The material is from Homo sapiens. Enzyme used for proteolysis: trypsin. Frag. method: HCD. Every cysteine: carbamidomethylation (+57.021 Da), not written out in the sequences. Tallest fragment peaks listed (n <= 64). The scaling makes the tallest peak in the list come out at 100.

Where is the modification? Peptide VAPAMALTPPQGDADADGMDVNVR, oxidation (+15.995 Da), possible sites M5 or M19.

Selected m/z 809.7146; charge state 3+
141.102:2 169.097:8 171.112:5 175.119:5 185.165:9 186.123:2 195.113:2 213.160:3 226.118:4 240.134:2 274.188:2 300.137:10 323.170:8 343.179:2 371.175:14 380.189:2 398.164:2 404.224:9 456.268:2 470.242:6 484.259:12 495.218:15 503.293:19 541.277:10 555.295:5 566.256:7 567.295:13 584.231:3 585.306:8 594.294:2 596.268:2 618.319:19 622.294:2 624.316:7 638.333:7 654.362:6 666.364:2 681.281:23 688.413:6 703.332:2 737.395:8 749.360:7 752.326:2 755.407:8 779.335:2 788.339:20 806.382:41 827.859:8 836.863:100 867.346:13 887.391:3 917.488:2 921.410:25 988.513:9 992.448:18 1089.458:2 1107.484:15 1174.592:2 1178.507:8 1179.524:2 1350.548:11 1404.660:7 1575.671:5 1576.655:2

It sits on M19: VAPAMALTPPQGDADADGM(ox)DVNVR. Compatible with y(7) at 806.382, y(16)^2 at 836.863 and y(8) at 921.410: M19. Not compatible: M5.

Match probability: 0.99
Marked peaks: {"y(1)": 175.119, "y(2)": 274.188, "y(6)": 749.360, "y(7)": 806.382, "y(8)": 921.410, "y(9)": 992.448, "y(10)": 1107.484, "y(11)": 1178.507, "y(13)": 1350.548, "y(15)": 1575.671, "y(15)^2": 788.339, "y(16)^2": 836.863, "y(17)^2": 887.391, "b(2)": 171.112, "b(5)": 470.242, "b(6)": 541.277, "b(7)": 654.362, "b(8)": 755.407, "y(5)-NH3": 585.306, "y(10)-H2O": 1089.458, "y(15)-H2O^2": 779.335, "y(16)-H2O^2": 827.859, "b(8)-H2O": 737.395, "internal-AP-CO": 141.102, "internal-AP": 169.097, "internal-PP": 195.113, "internal-PQ": 226.118, "internal-APA": 240.134, "internal-PAM": 300.137, "internal-PPQ": 323.170, "internal-APAM": 371.175, "internal-PPQG": 380.189, "internal-PQGD": 398.164, "internal-PAMAL": 484.259, "internal-PPQGD": 495.218, "internal-PPQGDA": 566.256, "internal-PQGDAD": 584.231}